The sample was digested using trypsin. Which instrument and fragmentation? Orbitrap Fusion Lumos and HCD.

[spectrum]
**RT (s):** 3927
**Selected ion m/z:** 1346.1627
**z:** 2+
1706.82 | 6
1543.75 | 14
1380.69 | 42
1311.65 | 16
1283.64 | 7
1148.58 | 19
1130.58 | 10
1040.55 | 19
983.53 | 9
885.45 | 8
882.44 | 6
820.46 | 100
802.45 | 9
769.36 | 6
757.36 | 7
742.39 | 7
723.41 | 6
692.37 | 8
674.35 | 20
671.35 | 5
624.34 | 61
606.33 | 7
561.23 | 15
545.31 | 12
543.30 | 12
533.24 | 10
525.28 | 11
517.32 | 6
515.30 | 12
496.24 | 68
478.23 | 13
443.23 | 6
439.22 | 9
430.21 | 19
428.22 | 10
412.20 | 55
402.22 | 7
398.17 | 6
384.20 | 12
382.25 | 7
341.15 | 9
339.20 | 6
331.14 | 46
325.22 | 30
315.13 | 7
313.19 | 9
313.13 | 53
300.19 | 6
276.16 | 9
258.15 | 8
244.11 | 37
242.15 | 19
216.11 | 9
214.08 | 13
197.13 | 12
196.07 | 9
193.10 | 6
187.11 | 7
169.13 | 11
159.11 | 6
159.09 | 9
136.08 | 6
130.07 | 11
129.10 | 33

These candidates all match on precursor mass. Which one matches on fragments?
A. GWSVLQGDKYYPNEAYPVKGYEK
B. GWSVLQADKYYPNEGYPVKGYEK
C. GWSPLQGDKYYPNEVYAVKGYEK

Answer: B (GWSVLQADKYYPNEGYPVKGYEK).

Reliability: 99%
Interpreted peaks: 129.10: y1-18 | 136.08: immonium Y | 159.09: immonium W | 159.11: internal SV-28 | 169.13: internal PV-28 | 187.11: internal SV | 197.13: internal PV | 216.11: a2 | 242.15: internal LQ | 244.11: b2 | 258.15: y2-18 | 276.16: y2 | 300.19: internal SVL | 313.13: b3-18 | 313.19: internal LQA | 315.13: internal QAD | 325.22: internal PVK | 331.14: b3 | 341.15: internal PNE | 382.25: internal PVKG | 398.17: internal PNEG | 402.22: a4 | 412.20: b4-18 | 428.22: internal LQAD | 430.21: b4 | 439.22: y3 | 443.23: internal QADK | 478.23: y4-18 | 496.24: y4 | 515.30: a5 | 525.28: b5-18 | 543.30: b5 | 545.31: internal PVKGY | 561.23: internal PNEGY | 606.33: y5-18 | 624.34: y5 | 671.35: b6 | 674.35: internal PVKGYE | 723.41: y6 | 742.39: b7 | 802.45: y7-18 | 820.46: y7 | 983.53: y8 | 1040.55: y9 | 1130.58: b10-18 | 1148.58: b10 | 1283.64: y11 | 1311.65: b11 | 1380.69: y12 | 1543.75: y13 | 1706.82: y14